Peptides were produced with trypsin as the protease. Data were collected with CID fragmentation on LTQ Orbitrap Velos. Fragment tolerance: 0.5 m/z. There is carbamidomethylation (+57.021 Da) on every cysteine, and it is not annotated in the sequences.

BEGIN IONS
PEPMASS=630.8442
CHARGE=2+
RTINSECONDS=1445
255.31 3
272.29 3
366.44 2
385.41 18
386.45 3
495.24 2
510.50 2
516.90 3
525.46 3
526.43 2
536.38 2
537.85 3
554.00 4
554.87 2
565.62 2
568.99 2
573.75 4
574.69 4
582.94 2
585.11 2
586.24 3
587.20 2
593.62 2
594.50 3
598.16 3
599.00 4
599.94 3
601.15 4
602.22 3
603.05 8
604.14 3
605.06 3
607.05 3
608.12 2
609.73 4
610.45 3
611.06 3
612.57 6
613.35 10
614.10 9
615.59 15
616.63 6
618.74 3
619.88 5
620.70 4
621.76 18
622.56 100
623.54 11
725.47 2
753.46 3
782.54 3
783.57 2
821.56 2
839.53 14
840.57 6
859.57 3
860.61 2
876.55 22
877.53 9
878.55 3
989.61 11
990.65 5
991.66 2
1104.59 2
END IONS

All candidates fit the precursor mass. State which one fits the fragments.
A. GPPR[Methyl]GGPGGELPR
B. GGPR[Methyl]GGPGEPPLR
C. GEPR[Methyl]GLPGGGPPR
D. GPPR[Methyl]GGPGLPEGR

(A)
How many b and y ions does each candidate match? 11 for A, 7 for B, 5 for C and 6 for D.

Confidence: high
Fragment ions: 876.55 -> b10, 621.76 -> p-H2O++, 385.41 -> y3, 615.59 -> b7-H2O, 839.53 -> y9, 989.61 -> b11, 877.53 -> b10 iso1, 616.63 -> b7-H2O iso1, 840.57 -> y9 iso1, 990.65 -> b11 iso1, 255.31 -> y2-NH3, 386.45 -> y3 iso1, 859.57 -> b10-NH3, 272.29 -> y2, 782.54 -> y8, 610.45 -> y6-H2O, 536.38 -> b6, 725.47 -> y7, 860.61 -> b10-NH3 iso1, 821.56 -> y9-H2O